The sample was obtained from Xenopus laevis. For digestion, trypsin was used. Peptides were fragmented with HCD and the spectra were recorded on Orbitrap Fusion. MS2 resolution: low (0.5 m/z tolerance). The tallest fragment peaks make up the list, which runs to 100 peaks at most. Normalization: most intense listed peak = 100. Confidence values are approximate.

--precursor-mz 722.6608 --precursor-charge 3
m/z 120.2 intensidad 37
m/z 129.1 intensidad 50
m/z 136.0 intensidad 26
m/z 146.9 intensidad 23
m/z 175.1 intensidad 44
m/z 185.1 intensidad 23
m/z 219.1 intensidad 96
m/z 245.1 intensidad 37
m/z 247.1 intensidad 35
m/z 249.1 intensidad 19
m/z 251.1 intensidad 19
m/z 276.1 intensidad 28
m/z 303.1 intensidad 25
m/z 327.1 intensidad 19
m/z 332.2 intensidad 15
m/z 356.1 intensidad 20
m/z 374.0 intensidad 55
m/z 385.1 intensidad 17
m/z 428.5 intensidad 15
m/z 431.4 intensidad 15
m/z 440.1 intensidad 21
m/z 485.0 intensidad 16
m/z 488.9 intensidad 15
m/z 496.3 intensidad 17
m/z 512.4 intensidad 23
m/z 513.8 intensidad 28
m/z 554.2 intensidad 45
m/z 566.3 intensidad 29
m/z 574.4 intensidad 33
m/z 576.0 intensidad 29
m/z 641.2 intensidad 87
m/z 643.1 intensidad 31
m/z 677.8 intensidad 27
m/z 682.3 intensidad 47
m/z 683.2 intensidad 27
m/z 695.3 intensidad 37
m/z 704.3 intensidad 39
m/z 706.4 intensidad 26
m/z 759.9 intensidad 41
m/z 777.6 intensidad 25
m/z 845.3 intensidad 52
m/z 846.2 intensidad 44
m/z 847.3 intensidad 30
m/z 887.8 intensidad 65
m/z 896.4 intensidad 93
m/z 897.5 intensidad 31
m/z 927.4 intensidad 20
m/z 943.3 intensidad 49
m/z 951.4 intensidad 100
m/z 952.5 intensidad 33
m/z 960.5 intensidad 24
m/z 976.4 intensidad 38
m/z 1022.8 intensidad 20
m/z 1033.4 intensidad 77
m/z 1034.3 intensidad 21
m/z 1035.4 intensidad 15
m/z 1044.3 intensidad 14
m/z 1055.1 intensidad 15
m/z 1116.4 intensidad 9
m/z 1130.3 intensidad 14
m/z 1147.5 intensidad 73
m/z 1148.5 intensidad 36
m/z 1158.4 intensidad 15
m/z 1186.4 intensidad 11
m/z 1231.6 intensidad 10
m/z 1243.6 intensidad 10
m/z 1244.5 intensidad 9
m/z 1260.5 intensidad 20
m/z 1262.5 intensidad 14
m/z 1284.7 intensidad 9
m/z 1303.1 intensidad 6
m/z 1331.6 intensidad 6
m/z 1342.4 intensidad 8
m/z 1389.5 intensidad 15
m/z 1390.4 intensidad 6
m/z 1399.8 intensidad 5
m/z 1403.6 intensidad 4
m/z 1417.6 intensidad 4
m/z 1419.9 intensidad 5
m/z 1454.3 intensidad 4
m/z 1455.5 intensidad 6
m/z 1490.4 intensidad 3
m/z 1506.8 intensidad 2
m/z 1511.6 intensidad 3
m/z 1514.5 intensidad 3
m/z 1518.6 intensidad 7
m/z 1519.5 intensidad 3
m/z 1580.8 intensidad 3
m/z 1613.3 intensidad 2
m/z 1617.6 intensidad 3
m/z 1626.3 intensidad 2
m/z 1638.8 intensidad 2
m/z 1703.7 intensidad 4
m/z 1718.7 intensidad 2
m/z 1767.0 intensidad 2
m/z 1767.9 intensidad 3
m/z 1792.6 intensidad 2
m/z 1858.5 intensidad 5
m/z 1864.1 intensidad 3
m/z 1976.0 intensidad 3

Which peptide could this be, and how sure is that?
VFQGTDEELNGMYQNHQR
Confidence: confident, 99%
Other contenders: none found

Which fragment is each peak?
Imm-Y 136.0 | y1 175.1 | a2 219.1 | b2 247.1 | y2 303.1 | y3 440.1 | y7^2+ 488.9 | y4 554.2 | y9^2+ 574.4 | y5 682.3 | y5 iso1 683.2 | y11^2+ 695.3 | y12^2+ 759.9 | y6 845.3 | y15^2+ 896.4 | y16^2+ 960.5 | y7 976.4 | y8 1033.4 | y8 iso1 1034.3 | b10-NH3 1116.4 | y9 1147.5 | y9 iso1 1148.5 | y10 1260.5 | y11 1389.5 | y11 iso1 1390.4 | y12 1518.6 | y12 iso1 1519.5

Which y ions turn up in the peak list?
y1, y2, y3, y4, y5, y6, y7, y8, y9, y10, y11, y12, y15 and y16.

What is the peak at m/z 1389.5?
What appears at m/z 1389.5 is y11, namely the last 11 residues (ELNGMYQNHQR), charge 1+.